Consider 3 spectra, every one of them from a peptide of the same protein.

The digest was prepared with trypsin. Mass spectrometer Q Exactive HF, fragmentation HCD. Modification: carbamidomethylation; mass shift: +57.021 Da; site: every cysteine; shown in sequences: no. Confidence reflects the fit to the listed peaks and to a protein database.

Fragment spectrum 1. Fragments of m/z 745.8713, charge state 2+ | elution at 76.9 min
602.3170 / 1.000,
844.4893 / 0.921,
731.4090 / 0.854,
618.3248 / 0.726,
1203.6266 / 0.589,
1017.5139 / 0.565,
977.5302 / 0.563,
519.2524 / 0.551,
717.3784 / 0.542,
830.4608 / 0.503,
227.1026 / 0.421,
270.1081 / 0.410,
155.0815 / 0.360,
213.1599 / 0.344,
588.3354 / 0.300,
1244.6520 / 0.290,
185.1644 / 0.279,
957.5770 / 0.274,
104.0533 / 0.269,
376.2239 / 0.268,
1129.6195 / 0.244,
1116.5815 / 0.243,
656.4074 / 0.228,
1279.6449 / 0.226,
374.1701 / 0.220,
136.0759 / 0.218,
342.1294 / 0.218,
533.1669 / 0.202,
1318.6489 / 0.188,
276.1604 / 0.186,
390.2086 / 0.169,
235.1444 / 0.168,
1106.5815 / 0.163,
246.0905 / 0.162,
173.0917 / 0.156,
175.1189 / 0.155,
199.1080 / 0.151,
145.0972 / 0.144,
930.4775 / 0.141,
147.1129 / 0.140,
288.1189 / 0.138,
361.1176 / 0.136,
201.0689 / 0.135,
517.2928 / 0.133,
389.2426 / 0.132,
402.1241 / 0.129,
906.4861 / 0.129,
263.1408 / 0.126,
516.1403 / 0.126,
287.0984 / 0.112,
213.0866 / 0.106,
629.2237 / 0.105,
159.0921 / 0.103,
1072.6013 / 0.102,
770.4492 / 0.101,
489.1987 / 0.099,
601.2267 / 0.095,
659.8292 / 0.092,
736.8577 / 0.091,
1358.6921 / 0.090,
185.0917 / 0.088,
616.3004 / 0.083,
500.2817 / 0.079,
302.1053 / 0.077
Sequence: ATDPEFLEAQIEK, probability 99%
Peak identities: 147.1129 = y1; 389.2426 = y3; 517.2928 = y4; 588.3354 = y5; 717.3784 = y6; 830.4608 = y7; 977.5302 = y8; 1106.5815 = y9; 1203.6266 = y10; 602.3170 = y10^2+; 1318.6489 = y11; 659.8292 = y11^2+; 173.0917 = b2; 288.1189 = b3; 155.0815 = b2-H2O; 270.1081 = b3-H2O; 145.0972 = a2; 342.1294 = DPE internal; 374.1701 = PEF internal; 489.1987 = DPEF internal; 616.3004 = PEFLE internal
Probably co-isolated: IVYVSCNPATLVR (2+, m/z 746.41): 175.1189 = y1; 213.1599 = b2; 376.2239 = b3; 656.4074 = y6; 770.4492 = y7; 930.4775 = y8; 1017.5139 = y9; 1116.5815 = y10; 1279.6449 = y11

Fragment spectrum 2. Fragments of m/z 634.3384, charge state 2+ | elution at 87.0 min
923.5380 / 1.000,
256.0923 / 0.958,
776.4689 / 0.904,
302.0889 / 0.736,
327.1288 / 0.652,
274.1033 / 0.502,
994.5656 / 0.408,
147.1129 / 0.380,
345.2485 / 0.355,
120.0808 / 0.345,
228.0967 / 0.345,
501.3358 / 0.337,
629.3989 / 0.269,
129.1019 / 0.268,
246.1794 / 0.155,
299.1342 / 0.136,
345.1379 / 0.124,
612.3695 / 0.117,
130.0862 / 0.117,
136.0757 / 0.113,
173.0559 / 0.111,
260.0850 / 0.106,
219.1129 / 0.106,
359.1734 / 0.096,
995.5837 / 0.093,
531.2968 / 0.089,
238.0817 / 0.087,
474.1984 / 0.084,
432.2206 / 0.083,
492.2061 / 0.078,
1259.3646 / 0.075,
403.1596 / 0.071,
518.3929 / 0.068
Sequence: DGTAFFQGVVVK, probability 99%
Peak identities: 147.1129 = y1; 246.1794 = y2; 345.2485 = y3; 501.3358 = y5; 629.3989 = y6; 776.4689 = y7; 923.5380 = y8; 994.5656 = y9; 173.0559 = b2; 274.1033 = b3; 345.1379 = b4; 492.2061 = b5; 129.1019 = y1-H2O; 130.0862 = y1-NH3; 612.3695 = y6-NH3; 256.0923 = b3-H2O; 327.1288 = b4-H2O; 474.1984 = b5-H2O; 219.1129 = AF internal; 432.2206 = FQGV internal; 120.0808 = imm. F

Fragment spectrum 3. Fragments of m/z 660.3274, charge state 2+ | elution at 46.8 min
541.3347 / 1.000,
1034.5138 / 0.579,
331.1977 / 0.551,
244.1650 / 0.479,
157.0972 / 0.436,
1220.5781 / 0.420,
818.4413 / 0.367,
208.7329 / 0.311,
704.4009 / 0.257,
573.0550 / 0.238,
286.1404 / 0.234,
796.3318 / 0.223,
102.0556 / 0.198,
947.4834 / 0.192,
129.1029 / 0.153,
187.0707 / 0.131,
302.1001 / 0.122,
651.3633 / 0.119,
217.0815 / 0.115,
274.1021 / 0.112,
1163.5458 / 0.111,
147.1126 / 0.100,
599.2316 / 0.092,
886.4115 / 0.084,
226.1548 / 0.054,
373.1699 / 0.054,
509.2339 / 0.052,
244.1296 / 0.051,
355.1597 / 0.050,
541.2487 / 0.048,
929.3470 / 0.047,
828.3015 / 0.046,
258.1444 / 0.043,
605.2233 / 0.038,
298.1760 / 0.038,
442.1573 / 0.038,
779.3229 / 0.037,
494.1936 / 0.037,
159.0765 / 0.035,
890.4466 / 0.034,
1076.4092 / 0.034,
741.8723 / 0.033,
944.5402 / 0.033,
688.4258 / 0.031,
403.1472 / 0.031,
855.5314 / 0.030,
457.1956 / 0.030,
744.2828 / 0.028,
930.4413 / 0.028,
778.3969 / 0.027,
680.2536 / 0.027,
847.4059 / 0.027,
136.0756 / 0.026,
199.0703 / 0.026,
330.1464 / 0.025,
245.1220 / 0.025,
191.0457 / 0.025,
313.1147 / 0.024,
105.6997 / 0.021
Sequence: VGESENYPISPK, probability 99%
Peak identities: 147.1126 = y1; 244.1650 = y2; 331.1977 = y3; 541.3347 = y5; 704.4009 = y6; 818.4413 = y7; 947.4834 = y8; 1034.5138 = y9; 1163.5458 = y10; 1220.5781 = y11; 157.0972 = b2; 286.1404 = b3; 373.1699 = b4; 779.3229 = b7; 226.1548 = y2-H2O; 355.1597 = b4-H2O; 599.2316 = b6-NH3; 129.1029 = a2; 258.1444 = a3; 159.0765 = GE-CO internal; 187.0707 = GE internal; 199.0703 = ES-H2O internal; 217.0815 = ES internal; 274.1021 = GES internal; 298.1760 = PIS internal; 403.1472 = GESE internal; 102.0556 = imm. E; 136.0756 = imm. Y

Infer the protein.
Asparagine--tRNA ligase (asnS, A0A3Q8CXE5, Liquorilactobacillus hordei).

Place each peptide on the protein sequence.
DGTAFFQGVVVK (39-50), VGESENYPISPK (96-107), ATDPEFLEAQIEK (364-376).

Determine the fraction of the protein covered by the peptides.
The peptides include 37 of the 433 residues of the protein (9%).